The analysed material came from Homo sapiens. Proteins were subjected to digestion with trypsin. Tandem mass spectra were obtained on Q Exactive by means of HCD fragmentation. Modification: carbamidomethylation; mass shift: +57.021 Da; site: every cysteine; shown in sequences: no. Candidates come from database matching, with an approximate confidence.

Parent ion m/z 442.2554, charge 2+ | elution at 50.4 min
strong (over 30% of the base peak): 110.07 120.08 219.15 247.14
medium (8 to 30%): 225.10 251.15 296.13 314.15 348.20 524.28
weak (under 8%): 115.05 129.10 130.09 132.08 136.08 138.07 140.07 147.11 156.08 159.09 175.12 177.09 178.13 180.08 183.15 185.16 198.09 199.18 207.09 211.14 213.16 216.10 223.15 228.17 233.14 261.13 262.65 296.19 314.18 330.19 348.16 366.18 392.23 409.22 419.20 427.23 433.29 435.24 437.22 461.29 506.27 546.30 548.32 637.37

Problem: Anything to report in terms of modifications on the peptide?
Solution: No reportable modification.

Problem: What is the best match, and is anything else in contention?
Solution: FVIPLHSA (0.99)

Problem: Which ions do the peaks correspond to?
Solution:
177.09  y2 +SA
314.15  y3 +H
427.23  y4 +L
524.28  y5 +P
262.65  y5²⁺
637.37  y6 +I
247.14  b2 +FV
296.13  y3-H2O
409.22  y4-H2O
506.27  y5-H2O
219.15  a2
183.15  internal-IP-CO
185.16  internal-VI-CO
207.09  internal-HS-H2O
211.14  internal-IP
213.16  internal-VI
223.15  internal-LH-CO
225.10  internal-HS
251.15  internal-LH
348.20  internal-PLH
435.24  internal-PLHS
461.29  internal-IPLH
110.07  imm. H
120.08  imm. F

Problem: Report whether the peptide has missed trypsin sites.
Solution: The peptide contains none.

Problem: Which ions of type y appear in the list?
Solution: y2, y3, y4, y5 and y6.

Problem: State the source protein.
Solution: Enhancer of mRNA-decapping protein 3 (EDC3, Q96F86), residues 501 to 508.